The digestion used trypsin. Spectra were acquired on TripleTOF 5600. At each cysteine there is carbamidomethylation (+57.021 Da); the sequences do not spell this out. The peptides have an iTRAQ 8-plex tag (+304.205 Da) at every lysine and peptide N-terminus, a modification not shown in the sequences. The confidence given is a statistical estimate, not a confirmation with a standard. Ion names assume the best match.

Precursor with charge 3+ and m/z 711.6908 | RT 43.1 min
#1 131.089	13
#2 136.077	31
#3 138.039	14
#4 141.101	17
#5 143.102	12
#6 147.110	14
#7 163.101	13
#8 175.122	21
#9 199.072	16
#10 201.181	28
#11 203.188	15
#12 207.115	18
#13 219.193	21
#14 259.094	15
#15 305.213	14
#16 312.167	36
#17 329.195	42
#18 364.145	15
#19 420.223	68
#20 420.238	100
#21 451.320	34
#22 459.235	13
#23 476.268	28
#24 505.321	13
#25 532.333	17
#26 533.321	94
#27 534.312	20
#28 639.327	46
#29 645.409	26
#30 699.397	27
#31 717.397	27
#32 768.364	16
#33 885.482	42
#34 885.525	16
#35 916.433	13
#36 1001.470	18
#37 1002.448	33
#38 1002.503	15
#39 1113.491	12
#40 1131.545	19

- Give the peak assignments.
  175.122 (y1), 329.195 (y3), 476.268 (y4), 639.327 (y5), 768.364 (y6), 420.238 (b1), 533.321 (b2), 717.397 (b4), 312.167 (y3-NH3), 459.235 (y4-NH3), 1113.491 (y9-H2O), 699.397 (b4-H2O), 885.482 (b6-H2O), 505.321 (a2), 136.077 (imm(Y)), 305.213 (intact tag)

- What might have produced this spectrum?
  DLPSVSVESFEYFPGR
Assignment confidence: 99%
Competing matches: none

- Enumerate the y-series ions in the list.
  y1, y3, y4, y5 and y6.